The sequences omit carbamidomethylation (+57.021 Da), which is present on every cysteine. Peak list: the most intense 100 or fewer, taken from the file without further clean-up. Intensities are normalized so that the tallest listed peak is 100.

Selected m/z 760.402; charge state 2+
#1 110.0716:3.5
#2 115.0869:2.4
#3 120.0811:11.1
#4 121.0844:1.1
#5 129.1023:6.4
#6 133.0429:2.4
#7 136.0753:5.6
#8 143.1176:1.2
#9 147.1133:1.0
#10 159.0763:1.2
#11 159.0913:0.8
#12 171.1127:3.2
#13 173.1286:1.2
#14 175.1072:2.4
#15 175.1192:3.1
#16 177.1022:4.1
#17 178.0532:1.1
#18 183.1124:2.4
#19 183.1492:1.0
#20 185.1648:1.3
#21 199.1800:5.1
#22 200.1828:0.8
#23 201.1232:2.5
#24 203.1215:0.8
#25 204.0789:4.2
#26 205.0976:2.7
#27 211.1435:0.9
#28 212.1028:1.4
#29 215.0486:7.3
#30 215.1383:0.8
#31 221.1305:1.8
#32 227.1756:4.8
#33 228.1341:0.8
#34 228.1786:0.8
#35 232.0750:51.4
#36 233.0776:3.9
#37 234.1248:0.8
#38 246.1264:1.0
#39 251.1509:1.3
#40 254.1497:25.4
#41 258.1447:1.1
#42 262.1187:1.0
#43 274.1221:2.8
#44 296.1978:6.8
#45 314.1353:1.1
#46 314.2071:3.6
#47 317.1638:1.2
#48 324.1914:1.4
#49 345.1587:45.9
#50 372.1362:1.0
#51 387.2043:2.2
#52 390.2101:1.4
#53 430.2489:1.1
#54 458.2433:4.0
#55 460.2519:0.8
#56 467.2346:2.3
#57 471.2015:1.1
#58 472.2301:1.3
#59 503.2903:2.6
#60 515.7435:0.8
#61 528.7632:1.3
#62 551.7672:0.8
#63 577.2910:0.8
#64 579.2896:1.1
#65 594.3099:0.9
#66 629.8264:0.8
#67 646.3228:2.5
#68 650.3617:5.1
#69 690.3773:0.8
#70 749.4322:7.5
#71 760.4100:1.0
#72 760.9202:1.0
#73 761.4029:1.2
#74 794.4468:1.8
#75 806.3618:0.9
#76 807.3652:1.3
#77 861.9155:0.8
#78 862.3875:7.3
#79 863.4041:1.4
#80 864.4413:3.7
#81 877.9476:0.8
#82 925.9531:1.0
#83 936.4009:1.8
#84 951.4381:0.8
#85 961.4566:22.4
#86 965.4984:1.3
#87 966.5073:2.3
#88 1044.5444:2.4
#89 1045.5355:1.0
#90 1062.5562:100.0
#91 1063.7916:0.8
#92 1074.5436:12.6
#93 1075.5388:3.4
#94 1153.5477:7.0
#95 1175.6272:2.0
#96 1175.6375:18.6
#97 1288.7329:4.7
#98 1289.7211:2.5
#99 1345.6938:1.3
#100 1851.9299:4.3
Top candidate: ACILPTDVFLTNR (prob. 0.99)
Calculated monoisotopic mass: 1518.7864 Da; Bonds covered: 9 of 12; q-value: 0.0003; Protein: Protein arginine N-methyltransferase (NEMVEDRAFT_v1g166119, A7S3Y9); Protein positions: 166-178; Organism: Nematostella vectensis
Marked peaks:
mz,ion
1062.5562,y9
232.0750,b2
345.1587,b3
1175.6375,y10
120.0811,F immonium
749.4322,y6
650.3617,y5
199.1800,internal-IL-CO
227.1756,internal-IL
1288.7329,y11
204.0789,a2
458.2433,b4
233.0776,b2 isotope
175.1192,y1
274.1221,internal-CI
503.2903,y4
133.0429,C(cam) immonium
1044.5444,y9-H2O
387.2043,internal-CIL
390.2101,y3
965.4984,y8
1345.6938,b12
317.1638,a3
121.0844,F immonium isotope
314.1353,internal-PTD
430.2489,a4
183.1492,internal-LP-CO
246.1264,internal-CI-CO
211.1435,internal-LP
228.1786,internal-IL isotope
200.1828,internal-IL-CO isotope
215.1383,internal-LT

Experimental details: This sample is of Nematostella vectensis origin. Eggs dejellied with cysteine; lysis in 8 M urea/ammonium bicarbonate, DTT/iodoacetamide, trypsin digestion, C18 StageTip desalting; nanoUHPLC 180-min gradient on 50 cm PepMap C18, Q Exactive Plus, data-dependent top-15 HCD. Peptides were generated by digestion with trypsin. These are deconvoluted peaks, so an ion of higher charge, the precursor included, can appear at its 1+ m/z.